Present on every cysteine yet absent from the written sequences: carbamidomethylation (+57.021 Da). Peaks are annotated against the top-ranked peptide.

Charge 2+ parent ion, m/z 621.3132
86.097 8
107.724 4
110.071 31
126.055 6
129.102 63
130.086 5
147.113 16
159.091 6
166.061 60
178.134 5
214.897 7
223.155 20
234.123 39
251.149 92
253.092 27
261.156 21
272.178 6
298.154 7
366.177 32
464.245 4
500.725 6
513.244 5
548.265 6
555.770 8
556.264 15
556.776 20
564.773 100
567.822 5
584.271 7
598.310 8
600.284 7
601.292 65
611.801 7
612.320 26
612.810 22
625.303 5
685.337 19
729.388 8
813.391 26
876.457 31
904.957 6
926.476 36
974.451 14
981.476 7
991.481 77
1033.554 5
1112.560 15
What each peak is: 86.097: Imm-L/I | 110.071: Imm-H | 129.102: y1-H2O | 130.086: y1-NH3 | 147.113: y1 | 223.155: a2 | 251.149: b2 | 253.092: internal-HD | 261.156: y2 | 366.177: b3 | 513.244: b4 | 548.265: b9^2 | 555.770: y9-H2O^2 | 556.264: y9-NH3^2 | 564.773: y9^2 | 584.271: y5-NH3 | 601.292: y5 | 729.388: y6 | 876.457: y7 | 974.451: y8-NH3 | 981.476: b8 | 991.481: y8
Top candidate: IHDFKPNENK, probable, 90%
Mods: none
Theoretical neutral mass: 1240.6200 Da
Precursor error: -6.6 ppm
Bonds covered: 7 of 9
Protein match: Glucosamine-6-phosphate isomerase (100115436, A0A7M7GHZ8)
Species: Nasonia vitripennis
Observed mass: 1240.612 Da
Order not shown by the fragments: P6-E8
Likely co-fragmented peptide: KWLQSHSQAR [z=2] - 685.337: y6 | 813.391: y7 | 926.476: y8 | 1112.560: y9

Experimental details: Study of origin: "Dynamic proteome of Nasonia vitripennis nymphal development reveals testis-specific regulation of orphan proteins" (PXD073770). Sample organism: Nasonia vitripennis. The peptides come from proteins digested with trypsin. The instrument in this experiment was Q Exactive HF.